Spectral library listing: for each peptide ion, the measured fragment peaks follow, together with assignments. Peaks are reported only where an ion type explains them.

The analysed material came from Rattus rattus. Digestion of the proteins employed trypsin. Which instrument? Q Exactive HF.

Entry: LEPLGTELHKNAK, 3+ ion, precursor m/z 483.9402
102.055:0.31 <immonium E>
110.072:0.28 <immonium H>
129.102:0.50 <y1-H2O>
130.086:0.21 <y1-NH3>
147.113:0.21 <y1>
171.112:0.07 <internal LG>
183.149:0.99 <internal PL-CO>
211.144:0.11 <internal PL>
215.139:1.00 <a2>
218.150:0.07 <y2>
243.133:0.31 <b2>
251.149:0.08 <internal LH>
266.161:0.21 <internal HK>
268.165:0.12 <internal PLG>
332.191:0.18 <y3>
442.274:0.08 <y4-H2O>
460.289:0.25 <y4>
470.765:0.10 <y8²⁺>
490.269:0.11 <y9-H2O²⁺>
499.277:0.25 <y9²⁺>
546.812:0.07 <y10-H2O²⁺>
555.814:0.13 <y10²⁺>
597.347:0.28 <y5>
604.343:0.09 <y11²⁺>
710.429:0.07 <y6>
997.527:0.23 <y9>
Assignment confidence: confident, 99%

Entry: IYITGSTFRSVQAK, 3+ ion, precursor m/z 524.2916
120.081:0.06 <immonium F>
129.102:0.19 <y1-H2O>
130.086:0.12 <y1-NH3>
136.076:1.00 <immonium Y>
147.113:0.14 <y1>
159.076:0.06 <internal TG>
187.144:0.05 <internal IT-CO>
215.139:0.04 <internal IT>
218.149:0.11 <y2>
249.160:0.53 <a2>
277.155:0.16 <b2>
329.181:0.03 <y3-NH3>
591.321:0.11 <y11²⁺>
936.517:0.05 <y8>
1080.582:0.12 <y10>
1181.628:0.14 <y11>
Assignment confidence: confident, 99%

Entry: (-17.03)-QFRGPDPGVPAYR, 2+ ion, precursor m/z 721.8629
101.071:0.02 <immonium Q>
112.087:0.06 <immonium R-NH3>
120.081:0.05 <immonium F>
127.086:0.02 <internal GP-CO>
136.076:0.12 <immonium Y>
141.102:0.03 <internal PA-CO>
155.082:0.05 <internal GP>
157.110:0.02 <y1-H2O>
158.092:0.05 <y1-NH3>
169.097:0.05 <internal PA>
175.119:0.23 <y1>
213.087:0.02 <internal PD>
231.113:0.04 <a2>
254.150:0.04 <internal PGV>
259.109:0.02 <b2>
270.109:0.07 <internal GPD>
321.155:0.07 <y2-NH3>
332.160:0.03 <internal PAY>
380.211:0.02 <y7²⁺>
387.214:0.03 <a3>
398.182:0.03 <b3-NH3>
415.211:0.09 <b3>
444.235:0.02 <a4>
455.202:0.08 <b4-NH3>
472.227:0.03 <b4>
489.246:0.16 <y4-NH3>
506.273:0.15 <y4>
605.341:0.02 <y5>
662.362:0.03 <y6>
684.309:1.00 <b6>
742.383:0.05 <y7-NH3>
759.415:1.00 <y7>
838.380:0.05 <b8>
874.430:0.02 <y8>
909.458:0.07 <a9>
937.443:0.05 <b9>
1028.514:0.04 <y10>
1105.530:0.02 <b11>
Assignment confidence: confident, 99%

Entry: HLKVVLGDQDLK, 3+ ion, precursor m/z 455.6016
101.071:0.12 <immonium Q>
110.072:1.00 <immonium H>
129.102:0.76 <y1-H2O>
130.086:0.29 <y1-NH3>
147.113:0.41 <y1>
173.056:0.09 <internal GD>
223.155:0.30 <a2>
230.655:0.27 <b4-H2O²⁺>
242.186:0.15 <y2-H2O>
244.093:0.21 <internal DQ>
251.150:0.71 <b2>
260.197:0.39 <y2>
375.223:0.13 <y3>
379.246:0.15 <b3>
416.141:0.17 <internal GDQD>
460.300:0.22 <b4-H2O>
478.311:0.11 <b4>
486.258:0.11 <y4-NH3>
503.284:0.17 <y4>
549.389:0.09 <a5>
577.386:0.08 <b5>
675.327:0.28 <y6>
788.409:0.13 <y7>
Assignment confidence: confident, 99%

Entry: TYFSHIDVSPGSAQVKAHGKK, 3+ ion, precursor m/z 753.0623
155.081:0.13 <internal PG>
186.123:0.11 <internal GK>
187.107:0.08 <internal VS>
195.087:0.10 <internal HG>
209.103:0.11 <internal AH>
223.156:0.21 <internal HI-CO>
224.102:0.14 <internal SPG-H2O>
225.098:0.29 <internal SH>
237.123:1.00 <a2>
242.113:0.16 <internal SPG>
251.151:0.11 <internal HI>
265.118:0.36 <b2>
275.208:0.09 <y2>
313.152:0.08 <internal PGSA>
323.183:0.15 <internal HGK>
332.229:0.27 <y3>
338.182:0.12 <internal SHI>
354.154:0.07 <internal FSH-H2O>
366.177:0.10 <b6-H2O²⁺>
372.166:0.12 <internal FSH>
394.219:0.09 <internal KAHG>
412.186:0.08 <b3>
439.767:0.08 <y8-NH3²⁺>
441.211:0.10 <internal PGSAQ>
451.277:0.07 <y4-H2O>
453.210:0.18 <internal SHID>
469.287:0.21 <y4>
483.794:0.09 <y9²⁺>
485.251:0.07 <internal FSHI>
540.333:0.21 <y5>
595.347:0.10 <y12-H2O²⁺>
604.350:0.33 <y12²⁺>
608.284:0.15 <a5>
618.268:0.14 <b5-H2O>
636.279:0.16 <b5>
647.868:0.10 <y13²⁺>
668.424:0.29 <y6>
749.359:0.18 <b6>
767.489:0.20 <y7>
811.464:0.07 <y16²⁺>
864.389:0.27 <b7>
878.526:0.06 <y8-NH3>
895.549:0.11 <y8>
963.465:0.17 <b8>
966.588:0.12 <y9>
1032.478:0.17 <b9-H2O>
1050.488:0.23 <b9>
1053.615:0.07 <y10>
1110.635:0.13 <y11>
1207.690:0.18 <y12>
1294.722:0.08 <y13>
1508.829:0.07 <y15>
Assignment confidence: confident, 99%